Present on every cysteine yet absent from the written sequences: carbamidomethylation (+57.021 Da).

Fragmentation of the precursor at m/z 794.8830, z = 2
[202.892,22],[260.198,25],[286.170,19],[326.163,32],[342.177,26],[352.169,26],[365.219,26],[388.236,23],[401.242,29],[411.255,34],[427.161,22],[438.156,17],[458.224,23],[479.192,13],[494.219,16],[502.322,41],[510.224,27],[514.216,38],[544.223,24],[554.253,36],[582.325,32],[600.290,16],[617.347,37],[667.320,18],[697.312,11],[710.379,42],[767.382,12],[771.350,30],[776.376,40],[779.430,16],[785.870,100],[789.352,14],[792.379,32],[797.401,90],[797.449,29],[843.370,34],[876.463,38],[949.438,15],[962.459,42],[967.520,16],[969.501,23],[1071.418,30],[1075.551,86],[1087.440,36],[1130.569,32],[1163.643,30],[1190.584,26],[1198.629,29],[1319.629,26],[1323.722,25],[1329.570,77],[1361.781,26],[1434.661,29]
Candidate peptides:
* [+26.0157]-KDEDLSEEDLELK - probable, 90%
Modifications: an acetaldehyde adduct on the N-terminus | Calculated mass: 1587.7516 Da | Matched intensity: 38% | Bond coverage: 9 of 12 | From protein: 26S proteasome non-ATPase regulatory subunit 2 homolog A (RPN1A, Q9SIV2) | Protein positions: 35-47 | Order not shown by the fragments: S6-E7, L10-E11, L12-K13
Interpreted peaks: 260.198 = y2+ | 502.322 = y4+ | 617.347 = y5+ | 962.459 = y8+ | 1075.551 = y9+ | 1190.584 = y10+ | 1319.629 = y11+ | 1434.661 = y12+ | 514.216 = b4+ | 843.370 = b7+ | 1087.440 = b9+ | 544.223 = b9++ | 1329.570 = b11+ | 697.312 = b6-NH3+ | 785.870 = precursor-H2O++

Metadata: The sample material stems from Arabidopsis thaliana. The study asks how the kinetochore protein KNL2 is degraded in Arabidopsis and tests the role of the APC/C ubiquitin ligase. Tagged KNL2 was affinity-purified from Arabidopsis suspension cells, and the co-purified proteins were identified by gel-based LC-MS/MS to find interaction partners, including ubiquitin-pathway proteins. Experimental condition: extract: IgG bead affinity purification, in-gel tryptic digest. The digest was prepared with trypsin. Measured on maXis.